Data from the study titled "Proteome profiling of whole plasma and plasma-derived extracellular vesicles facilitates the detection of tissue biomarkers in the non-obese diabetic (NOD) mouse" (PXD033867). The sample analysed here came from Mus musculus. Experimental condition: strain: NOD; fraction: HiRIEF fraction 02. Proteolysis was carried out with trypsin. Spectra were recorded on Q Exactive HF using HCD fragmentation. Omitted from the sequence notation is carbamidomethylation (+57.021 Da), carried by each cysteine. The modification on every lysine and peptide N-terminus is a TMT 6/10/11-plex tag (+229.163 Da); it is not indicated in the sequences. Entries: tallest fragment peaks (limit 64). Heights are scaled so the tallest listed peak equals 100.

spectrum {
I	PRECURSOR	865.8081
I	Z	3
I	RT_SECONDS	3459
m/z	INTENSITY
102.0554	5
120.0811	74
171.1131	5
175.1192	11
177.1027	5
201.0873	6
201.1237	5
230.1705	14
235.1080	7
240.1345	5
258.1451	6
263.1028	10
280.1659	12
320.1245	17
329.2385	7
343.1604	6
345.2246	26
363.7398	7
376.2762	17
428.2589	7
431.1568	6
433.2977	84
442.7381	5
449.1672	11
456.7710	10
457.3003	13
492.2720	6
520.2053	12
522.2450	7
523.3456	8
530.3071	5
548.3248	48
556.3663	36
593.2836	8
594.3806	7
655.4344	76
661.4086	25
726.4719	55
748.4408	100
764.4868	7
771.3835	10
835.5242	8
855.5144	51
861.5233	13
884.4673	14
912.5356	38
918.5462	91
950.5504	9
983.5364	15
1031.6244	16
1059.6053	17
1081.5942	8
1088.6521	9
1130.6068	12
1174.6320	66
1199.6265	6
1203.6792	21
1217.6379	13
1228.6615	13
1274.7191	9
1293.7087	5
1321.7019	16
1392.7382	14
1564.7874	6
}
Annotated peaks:
imm. E	102.0554
imm. F	120.0811
VA internal	171.1131
AE internal	201.0873
IS internal	201.1237
cleaved tag	230.1705
FD-CO internal	235.1080
GIS-H2O internal	240.1345
GIS internal	258.1451
FD internal	263.1028
GFD internal	320.1245
b1	329.2385
N[+0.9840]GIG internal	343.1604
y1	376.2762
y2	433.2977
EGFD internal	449.1672
b2	457.3003
y3	548.3248
b3	556.3663
b4	655.4344
y4	661.4086
b5	726.4719
y5	748.4408
b6	855.5144
y6	861.5233
b7	912.5356
y7	918.5462
y8	1031.6244
b8	1059.6053
y9	1088.6521
b9	1174.6320
y10	1203.6792
y11	1274.7191
a10	1293.7087
b10	1321.7019
b11	1392.7382
b13	1564.7874
Top hit: VQVVAEGFDFAN[+0.9840]GIGISLDGK
Match probability: 0.99
Other possibilities: none
PTMs: deamidation on N12
Calculated monoisotopic mass: 2594.3998 Da
Precursor mass error: +1.0 ppm
Share of listed intensity explained: 80%
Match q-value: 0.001
Taxon: Mus musculus
Order taken from the database: none